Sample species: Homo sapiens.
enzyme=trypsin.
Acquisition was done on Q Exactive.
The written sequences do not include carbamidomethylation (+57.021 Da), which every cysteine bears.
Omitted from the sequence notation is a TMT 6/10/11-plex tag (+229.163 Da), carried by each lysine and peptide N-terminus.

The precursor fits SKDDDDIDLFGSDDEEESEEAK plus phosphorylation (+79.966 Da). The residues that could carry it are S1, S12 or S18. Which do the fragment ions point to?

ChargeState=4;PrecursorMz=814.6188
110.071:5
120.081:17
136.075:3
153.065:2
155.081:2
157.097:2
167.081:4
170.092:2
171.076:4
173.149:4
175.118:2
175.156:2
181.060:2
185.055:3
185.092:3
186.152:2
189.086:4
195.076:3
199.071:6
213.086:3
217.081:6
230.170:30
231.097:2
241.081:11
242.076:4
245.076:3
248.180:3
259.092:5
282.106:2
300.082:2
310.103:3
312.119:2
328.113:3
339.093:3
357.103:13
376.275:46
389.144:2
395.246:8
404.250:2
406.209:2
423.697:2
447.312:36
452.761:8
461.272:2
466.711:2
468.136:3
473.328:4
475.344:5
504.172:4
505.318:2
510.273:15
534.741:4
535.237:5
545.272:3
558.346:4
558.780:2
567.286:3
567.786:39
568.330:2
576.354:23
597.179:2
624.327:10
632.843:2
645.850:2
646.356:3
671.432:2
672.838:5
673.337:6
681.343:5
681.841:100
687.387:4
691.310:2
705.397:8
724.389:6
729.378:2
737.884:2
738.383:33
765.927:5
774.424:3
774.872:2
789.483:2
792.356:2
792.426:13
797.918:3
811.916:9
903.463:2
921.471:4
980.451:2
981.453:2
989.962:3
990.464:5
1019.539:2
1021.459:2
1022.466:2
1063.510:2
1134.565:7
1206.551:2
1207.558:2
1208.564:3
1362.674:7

The answer is S12, corresponding to SKDDDDIDLFGS[Phospho]DDEEESEEAK. Fits S12, not S18: y5 at 792.426 and y6 at 921.471. There is a fit between b6^2+ at 567.786, b8^2+ at 681.841 and b9^2+ at 738.383 and S12, and none between b6^2+ at 567.786, b8^2+ at 681.841 and b9^2+ at 738.383 and S1.

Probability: 99%
Peak identities: 120.08 [F immonium] | 189.09 [internal ES-28] | 199.07 [internal ES-18] | 217.08 [internal ES] | 230.17 [cleaved tag] | 231.10 [internal EE-28] | 241.08 [internal EE-18] | 245.08 [internal DE] | 259.09 [internal EE] | 376.28 [y1] | 395.25 [b3^2+] | 447.31 [y2] | 452.76 [b4^2+] | 510.27 [b5^2+] | 558.35 [y3-18] | 558.78 [b6-18^2+] | 567.79 [b6^2+] | 576.35 [y3] | 624.33 [b7^2+] | 672.84 [b8-18^2+] | 673.34 [b8-18^2+ isotope] | 681.84 [b8^2+] | 687.39 [y4-18] | 705.40 [y4] | 729.38 [b9-18^2+] | 738.38 [b9^2+] | 774.42 [y5-18] | 789.48 [b3] | 792.43 [y5] | 811.92 [b10^2+] | 903.46 [y6-18] | 921.47 [y6] | 989.96 [b14-98^2+] | 990.46 [b14-98^2+ isotope] | 1019.54 [b5] | 1134.57 [b6] | 1362.67 [b8]